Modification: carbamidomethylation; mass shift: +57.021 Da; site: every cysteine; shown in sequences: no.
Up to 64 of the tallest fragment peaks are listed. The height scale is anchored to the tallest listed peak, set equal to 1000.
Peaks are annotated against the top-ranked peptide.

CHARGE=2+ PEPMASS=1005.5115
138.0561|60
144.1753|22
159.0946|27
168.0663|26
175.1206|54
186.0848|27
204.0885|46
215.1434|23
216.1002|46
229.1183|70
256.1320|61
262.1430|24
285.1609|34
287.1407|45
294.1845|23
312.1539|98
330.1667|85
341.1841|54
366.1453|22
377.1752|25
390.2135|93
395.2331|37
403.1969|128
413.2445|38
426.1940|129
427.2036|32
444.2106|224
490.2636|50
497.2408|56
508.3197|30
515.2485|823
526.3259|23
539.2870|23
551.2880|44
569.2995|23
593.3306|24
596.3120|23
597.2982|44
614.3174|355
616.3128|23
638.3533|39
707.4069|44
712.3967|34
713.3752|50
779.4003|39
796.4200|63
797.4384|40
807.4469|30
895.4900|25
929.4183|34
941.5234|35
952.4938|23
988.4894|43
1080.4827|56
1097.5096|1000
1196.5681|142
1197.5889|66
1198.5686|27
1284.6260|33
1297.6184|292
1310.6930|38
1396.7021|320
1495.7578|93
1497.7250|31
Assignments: 175.1206 is y1 +R; 390.2135 is y3 +SQ; 929.4183 is y7; 1097.5096 is y9 +PA; 1196.5681 is y10 +V; 1297.6184 is y11 +T; 1396.7021 is y12 +V; 1495.7578 is y13 +V; 229.1183 is b2 +(fo)-TV; 330.1667 is b3 +T; 444.2106 is b4 +N; 515.2485 is b5 +A; 614.3174 is b6 +V; 713.3752 is b7 +V; 1080.4827 is y9-NH3; 312.1539 is b3-H2O; 426.1940 is b4-H2O; 497.2408 is b5-H2O; 596.3120 is b6-H2O; 597.2982 is b6-NH3; 796.4200 is b8-H2O; 895.4900 is b9-H2O; 216.1002 is int TN
Putative peptide: (fo)-TVTNAVVTVPAYFNDSQR 0.90
Calculated mass: 2008.9854 Da; Mass error: +11.5 ppm; Explained intensity: 73%; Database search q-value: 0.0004; Neutral mass: 2009.008 Da; Order not fixed by the main ion series: T1-V2, P10-A11, Y12-D15, S16-Q17

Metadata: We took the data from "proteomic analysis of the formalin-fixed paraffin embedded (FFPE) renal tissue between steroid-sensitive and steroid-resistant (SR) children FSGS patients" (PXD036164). Sample source (organism): Homo sapiens. Conditions of this sample: material: kidney biopsy, formalin-fixed paraffin-embedded; clinical group: focal segmental glomerulosclerosis (children). The enzyme used for digestion was trypsin. The mass spectrometer used was Q Exactive HF, with HCD as the fragmentation method.